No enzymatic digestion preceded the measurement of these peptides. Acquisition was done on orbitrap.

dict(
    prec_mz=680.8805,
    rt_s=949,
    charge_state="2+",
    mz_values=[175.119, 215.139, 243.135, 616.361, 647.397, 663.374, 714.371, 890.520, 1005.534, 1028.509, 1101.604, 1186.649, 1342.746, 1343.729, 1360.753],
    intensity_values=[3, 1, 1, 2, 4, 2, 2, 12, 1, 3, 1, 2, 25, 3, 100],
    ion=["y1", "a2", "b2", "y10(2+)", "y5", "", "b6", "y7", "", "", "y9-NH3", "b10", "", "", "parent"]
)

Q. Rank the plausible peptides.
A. EIIDKDSKTRR
Probability: 0.99